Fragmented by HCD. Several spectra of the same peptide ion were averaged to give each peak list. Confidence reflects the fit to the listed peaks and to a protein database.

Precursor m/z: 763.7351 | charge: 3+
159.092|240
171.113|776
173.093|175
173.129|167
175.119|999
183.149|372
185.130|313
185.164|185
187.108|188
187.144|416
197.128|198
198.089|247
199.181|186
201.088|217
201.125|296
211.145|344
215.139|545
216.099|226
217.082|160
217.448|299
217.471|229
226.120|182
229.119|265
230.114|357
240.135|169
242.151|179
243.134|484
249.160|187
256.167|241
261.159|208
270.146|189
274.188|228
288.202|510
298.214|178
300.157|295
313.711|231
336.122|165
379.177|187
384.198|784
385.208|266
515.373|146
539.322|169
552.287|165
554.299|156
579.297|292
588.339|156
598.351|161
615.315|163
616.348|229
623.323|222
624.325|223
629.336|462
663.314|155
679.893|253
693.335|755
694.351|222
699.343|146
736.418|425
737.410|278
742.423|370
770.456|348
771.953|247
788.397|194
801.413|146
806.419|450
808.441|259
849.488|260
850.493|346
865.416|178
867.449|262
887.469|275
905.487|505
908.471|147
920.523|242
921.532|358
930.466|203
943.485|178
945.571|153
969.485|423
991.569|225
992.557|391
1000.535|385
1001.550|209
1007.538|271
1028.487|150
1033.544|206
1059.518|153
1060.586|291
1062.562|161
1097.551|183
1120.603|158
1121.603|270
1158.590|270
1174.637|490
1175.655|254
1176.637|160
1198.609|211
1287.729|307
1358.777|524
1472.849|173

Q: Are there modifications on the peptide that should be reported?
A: Yes, this peptide has oxidation on M20.

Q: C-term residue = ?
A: Arginine (R)

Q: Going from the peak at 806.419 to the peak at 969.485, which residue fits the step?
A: Here the gap is 163.066, a match for tyrosine (Y) with its residue mass of 163.063.

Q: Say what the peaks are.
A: 175.119 (y1 +R) | 379.177 (y3 +GM[Oxidation]) | 579.297 (y5 +SL) | 693.335 (y6 +N) | 806.419 (y7 +I) | 969.485 (y8 +Y) | 1097.551 (y9 +Q) | 1198.609 (y10 +T) | 216.099 (b3 +GSA) | 539.322 (b6 +PLI) | 629.336 (y6-CH4SO) | 742.423 (y7-CH4SO) | 788.397 (y7-H2O) | 905.487 (y8-CH4SO) | 1033.544 (y9-CH4SO) | 867.449 (y15-NH3^2+) | 198.089 (b3-H2O) | 1174.637 (b12-H2O) | 1175.655 (b12-NH3)

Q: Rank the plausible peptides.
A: {"GSAPLINDPLLTQYINSLGM[Oxidation]R": "99%"}

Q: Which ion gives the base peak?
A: m/z 175.119 is assigned as y1, that is, the last residue (R), charge 1+.

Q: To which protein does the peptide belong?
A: Beta-barrel assembly-enhancing protease (bepA, P66948), residues 62 to 82.

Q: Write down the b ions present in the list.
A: b3 and b6.